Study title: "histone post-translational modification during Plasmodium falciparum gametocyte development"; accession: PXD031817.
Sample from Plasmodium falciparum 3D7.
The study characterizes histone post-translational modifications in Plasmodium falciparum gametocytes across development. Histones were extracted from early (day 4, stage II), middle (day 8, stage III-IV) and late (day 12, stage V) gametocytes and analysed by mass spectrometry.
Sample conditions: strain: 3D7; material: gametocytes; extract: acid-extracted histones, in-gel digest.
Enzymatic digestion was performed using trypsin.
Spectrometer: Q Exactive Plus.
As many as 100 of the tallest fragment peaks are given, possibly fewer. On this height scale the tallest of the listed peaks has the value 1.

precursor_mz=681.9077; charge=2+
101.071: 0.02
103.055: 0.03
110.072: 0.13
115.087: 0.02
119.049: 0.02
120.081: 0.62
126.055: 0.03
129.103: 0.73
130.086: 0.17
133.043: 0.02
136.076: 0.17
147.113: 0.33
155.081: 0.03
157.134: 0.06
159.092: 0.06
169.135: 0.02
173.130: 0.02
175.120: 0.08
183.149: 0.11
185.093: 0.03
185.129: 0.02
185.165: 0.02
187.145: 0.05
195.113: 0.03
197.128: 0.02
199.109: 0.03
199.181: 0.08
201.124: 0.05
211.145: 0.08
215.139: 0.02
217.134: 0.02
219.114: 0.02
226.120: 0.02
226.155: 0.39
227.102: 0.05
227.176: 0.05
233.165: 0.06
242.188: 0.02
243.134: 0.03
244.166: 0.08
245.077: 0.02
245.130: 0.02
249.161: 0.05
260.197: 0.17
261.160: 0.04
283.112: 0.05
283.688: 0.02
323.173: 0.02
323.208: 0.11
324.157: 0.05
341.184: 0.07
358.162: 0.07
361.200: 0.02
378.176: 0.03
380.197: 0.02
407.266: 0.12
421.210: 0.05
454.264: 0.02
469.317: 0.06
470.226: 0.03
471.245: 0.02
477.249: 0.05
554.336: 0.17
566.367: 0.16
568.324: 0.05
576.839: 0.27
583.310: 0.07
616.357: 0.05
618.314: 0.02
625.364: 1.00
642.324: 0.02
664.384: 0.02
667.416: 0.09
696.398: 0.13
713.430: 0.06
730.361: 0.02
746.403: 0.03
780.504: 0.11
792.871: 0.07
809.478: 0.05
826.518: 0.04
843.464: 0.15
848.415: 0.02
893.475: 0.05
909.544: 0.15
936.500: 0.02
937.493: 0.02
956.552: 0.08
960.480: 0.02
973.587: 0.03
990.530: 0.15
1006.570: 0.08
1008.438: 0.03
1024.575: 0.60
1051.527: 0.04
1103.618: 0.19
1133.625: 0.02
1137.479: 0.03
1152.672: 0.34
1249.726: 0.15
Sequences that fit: {"IPKDELLFFLK": "99%"}
PTMs: none; Molecular formula: C68H107N13O16; Monoisotopic mass: 1361.7959 Da; Matched intensity: 72%; Cleavages seen: 10 of 10; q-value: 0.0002; From protein: Osmiophilic body protein G377 (PF3D7_1250100, Q8I4T3); Species: Plasmodium falciparum; Observed mass: 1361.801 Da; Order taken from the database: none
Fragment matches:
147.113 y1+
260.197 y2+
407.266 y3+
554.336 y4+
667.416 y5+
780.504 y6+
909.544 y7+
1024.575 y8+
1152.672 y9+
576.839 y9++
1249.726 y10+
625.364 y10++
211.145 b2+
454.264 b4+
583.310 b5+
696.398 b6+
809.478 b7+
956.552 b8+
1103.618 b9+
129.103 y1-H2O+
130.086 y1-NH3+
242.188 y2-H2O+
1006.570 y8-H2O+
568.324 y9-NH3++
616.357 y10-H2O++
183.149 a2+
199.181 int LL-CO
215.139 int EL-CO
226.155 int PK
227.176 int LL
233.165 int LF-CO
243.134 int EL
245.077 int DE
261.160 int LF
341.184 int PKD
358.162 int DEL
470.226 int PKDE
471.245 int DELL
120.081 immonium F